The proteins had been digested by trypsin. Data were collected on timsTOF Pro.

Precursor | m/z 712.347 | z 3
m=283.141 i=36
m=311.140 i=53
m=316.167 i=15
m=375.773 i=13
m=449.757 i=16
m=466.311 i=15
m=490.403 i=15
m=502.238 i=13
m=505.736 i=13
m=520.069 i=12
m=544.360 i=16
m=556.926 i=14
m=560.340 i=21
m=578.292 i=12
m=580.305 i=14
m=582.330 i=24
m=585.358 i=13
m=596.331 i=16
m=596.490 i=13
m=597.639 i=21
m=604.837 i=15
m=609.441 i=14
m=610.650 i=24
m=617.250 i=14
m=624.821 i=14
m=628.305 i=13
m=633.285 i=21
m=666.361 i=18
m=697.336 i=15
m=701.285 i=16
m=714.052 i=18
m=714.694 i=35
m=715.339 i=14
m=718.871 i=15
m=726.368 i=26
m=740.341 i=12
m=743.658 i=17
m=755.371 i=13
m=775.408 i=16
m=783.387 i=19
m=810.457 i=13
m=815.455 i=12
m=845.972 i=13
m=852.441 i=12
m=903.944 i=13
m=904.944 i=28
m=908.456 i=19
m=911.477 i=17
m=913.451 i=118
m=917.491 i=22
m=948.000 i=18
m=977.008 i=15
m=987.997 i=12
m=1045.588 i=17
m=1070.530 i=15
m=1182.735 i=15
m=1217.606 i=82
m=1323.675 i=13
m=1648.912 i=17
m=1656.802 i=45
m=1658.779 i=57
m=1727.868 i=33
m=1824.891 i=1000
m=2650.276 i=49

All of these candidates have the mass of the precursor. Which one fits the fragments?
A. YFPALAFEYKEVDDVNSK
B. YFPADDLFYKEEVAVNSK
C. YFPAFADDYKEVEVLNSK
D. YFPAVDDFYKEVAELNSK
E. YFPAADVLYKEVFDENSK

Result: C, YFPAFADDYKEVEVLNSK. b and y ions that find a matching peak: 4 for A, 4 for B, 11 for C, 5 for D and 5 for E.

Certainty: 99%
Assignments:
283.141  a2
311.140  b2
316.167  FPA internal
560.340  y5
604.837  y10 2+
697.336  b6
755.371  y13 2+
903.944  y16-H2O 2+
917.491  y8
1045.588  y9
1323.675  y11
1656.802  y14
1727.868  y15
1824.891  y16